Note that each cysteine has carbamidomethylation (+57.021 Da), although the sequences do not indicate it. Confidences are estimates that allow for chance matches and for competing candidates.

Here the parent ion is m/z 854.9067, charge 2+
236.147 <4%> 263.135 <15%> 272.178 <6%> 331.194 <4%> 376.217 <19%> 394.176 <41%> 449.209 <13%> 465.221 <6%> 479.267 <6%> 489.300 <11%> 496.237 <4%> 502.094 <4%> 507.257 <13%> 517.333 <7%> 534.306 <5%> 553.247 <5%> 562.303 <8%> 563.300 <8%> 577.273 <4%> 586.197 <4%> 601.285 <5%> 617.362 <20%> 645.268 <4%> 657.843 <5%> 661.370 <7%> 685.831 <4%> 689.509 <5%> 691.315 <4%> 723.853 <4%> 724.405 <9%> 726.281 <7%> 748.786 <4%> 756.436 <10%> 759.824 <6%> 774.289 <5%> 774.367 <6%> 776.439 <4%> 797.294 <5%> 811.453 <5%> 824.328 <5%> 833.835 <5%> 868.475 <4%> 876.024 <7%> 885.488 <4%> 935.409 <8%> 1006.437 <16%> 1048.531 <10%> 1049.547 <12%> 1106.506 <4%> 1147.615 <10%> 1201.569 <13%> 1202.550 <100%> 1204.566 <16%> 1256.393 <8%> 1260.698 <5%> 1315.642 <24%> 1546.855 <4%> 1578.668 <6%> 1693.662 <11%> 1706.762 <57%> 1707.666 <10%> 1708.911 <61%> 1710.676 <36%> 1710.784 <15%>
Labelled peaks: {"y10": 1202.550, "b3": 394.176, "y11": 1315.642, "y8": 1006.437, "b2": 263.135, "b4": 507.257, "a4": 479.267, "y9²⁺": 553.247, "y5": 691.315, "y12²⁺": 723.853}
Peptide candidates:
1. YVMLPVADQ(deam)DQCIR, probability 50%
2. YVMLPVADQDQ(deam)CIR, probability 40%
The doubt is over which residue is modified.
Observed mass: 1707.799 Da

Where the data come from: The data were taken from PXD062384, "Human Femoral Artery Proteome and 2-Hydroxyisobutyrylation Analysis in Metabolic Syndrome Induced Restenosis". Sample species: Homo sapiens. Digested with trypsin. Instrument | timsTOF Pro. Fragment m/z values are singly charged equivalents where a charge could be assigned, and as recorded otherwise.